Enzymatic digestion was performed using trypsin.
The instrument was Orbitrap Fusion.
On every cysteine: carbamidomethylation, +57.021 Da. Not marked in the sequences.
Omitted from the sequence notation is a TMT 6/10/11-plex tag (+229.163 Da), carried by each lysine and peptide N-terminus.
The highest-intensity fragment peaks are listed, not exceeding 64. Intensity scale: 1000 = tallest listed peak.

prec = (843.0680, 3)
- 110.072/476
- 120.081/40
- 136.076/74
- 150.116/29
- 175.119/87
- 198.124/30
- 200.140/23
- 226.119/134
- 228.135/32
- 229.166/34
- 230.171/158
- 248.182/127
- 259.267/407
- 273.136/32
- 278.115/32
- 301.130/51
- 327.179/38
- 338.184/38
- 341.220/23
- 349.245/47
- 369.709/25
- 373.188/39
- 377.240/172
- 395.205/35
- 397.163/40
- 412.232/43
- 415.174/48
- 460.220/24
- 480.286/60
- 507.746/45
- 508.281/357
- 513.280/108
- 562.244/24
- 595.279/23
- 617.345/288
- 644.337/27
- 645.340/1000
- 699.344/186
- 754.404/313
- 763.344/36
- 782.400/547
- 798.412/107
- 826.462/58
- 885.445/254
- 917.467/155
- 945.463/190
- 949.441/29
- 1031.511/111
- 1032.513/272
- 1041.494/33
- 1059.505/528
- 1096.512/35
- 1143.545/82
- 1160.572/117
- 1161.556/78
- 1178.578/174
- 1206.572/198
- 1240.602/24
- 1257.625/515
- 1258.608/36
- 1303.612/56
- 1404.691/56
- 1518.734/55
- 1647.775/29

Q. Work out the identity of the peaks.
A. 175.119 (y1 +R), 763.344 (y7), 949.441 (y9 +SV), 1096.512 (y10 +F), 377.240 (b1 +F), 508.281 (b2 +M), 645.340 (b3 +H), 782.400 (b4 +H), 945.463 (b5 +Y), 1059.505 (b6 +N), 1206.572 (b7 +F), 412.232 (y4-CH4SO), 513.280 (y5-CH4SO), 699.344 (y7-CH4SO), 798.412 (y8-CH4SO), 885.445 (y9-CH4SO), 1032.513 (y10-CH4SO), 1160.572 (y11-CH4SO), 1257.625 (y12-CH4SO), 1404.691 (y13-CH4SO), 1518.734 (y14-CH4SO), 1041.494 (b6-H2O), 595.279 (b7-NH3(2+)), 1647.775 (b11-H2O), 349.245 (a1), 480.286 (a2), 617.345 (a3), 754.404 (a4), 917.467 (a5), 1031.511 (a6), 1178.578 (a7), 198.124 (internal PQ-CO), 226.119 (internal PQ), 273.136 (internal HY-CO), 278.115 (internal YN), 301.130 (internal HY), 373.188 (internal FPQ), 415.174 (internal HYN), 460.220 (internal PQFS), 562.244 (internal HYNF), 110.072 (imm(H)), 120.081 (imm(F)), 136.076 (imm(Y)), 230.171 (tag ion)

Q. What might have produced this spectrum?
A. FMHHYNFPQFSVGETGPM(+15.99)R
Confidence: high

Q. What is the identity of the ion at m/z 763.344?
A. m/z 763.344 is identified as y7, representing the last 7 residues (GETGPMR), charge 1+.

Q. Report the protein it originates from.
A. Polyribonucleotide nucleotidyltransferase (pnp, P50849), residues 377 to 395.